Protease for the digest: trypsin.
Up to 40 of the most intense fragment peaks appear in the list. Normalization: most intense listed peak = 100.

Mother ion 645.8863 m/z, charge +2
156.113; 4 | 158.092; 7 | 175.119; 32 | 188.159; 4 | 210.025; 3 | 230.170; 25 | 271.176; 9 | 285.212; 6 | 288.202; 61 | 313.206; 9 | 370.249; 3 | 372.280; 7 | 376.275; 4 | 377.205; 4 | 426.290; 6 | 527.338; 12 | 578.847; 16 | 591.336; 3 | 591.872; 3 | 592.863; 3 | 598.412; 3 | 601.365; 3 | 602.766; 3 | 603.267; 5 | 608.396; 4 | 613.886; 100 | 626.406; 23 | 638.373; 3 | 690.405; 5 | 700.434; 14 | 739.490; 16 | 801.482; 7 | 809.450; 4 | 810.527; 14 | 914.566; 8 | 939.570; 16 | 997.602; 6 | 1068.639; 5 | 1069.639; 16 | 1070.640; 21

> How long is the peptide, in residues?
9 residues.

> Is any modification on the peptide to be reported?
Yes. Mods: a TMT 6/10/11-plex tag on the N-terminus and oxidation on M1.

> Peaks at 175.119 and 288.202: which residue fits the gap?
The distance between the peaks is 113.083, which fits the residue mass of leucine or isoleucine (L/I), 113.084.

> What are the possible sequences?
(tmt)-M(ox)LTVIAEIR
Probability: 0.99

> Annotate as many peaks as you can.
mz,ion
158.092,y1-NH3
175.119,y1
230.170,cleaved tag
271.176,y2-NH3
288.202,y2
377.205,b1
426.290,b2-CH4SO
527.338,b3-CH4SO
591.336,b3
601.365,y5
613.886,precursor-CH4SO++
626.406,b4-CH4SO
690.405,b4
700.434,y6
739.490,b5-CH4SO
801.482,y7
810.527,b6-CH4SO
914.566,y8
939.570,b7-CH4SO

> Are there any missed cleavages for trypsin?
Missed sites: 0.

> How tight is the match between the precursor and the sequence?
Calculated m/z: 645.8863; error: 0.0 ppm.

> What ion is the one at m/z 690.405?
Ion b4 is the peak at m/z 690.405: the first 4 residues (MLTV), charge 1+.

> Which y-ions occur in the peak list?
y1, y2, y5, y6, y7 and y8.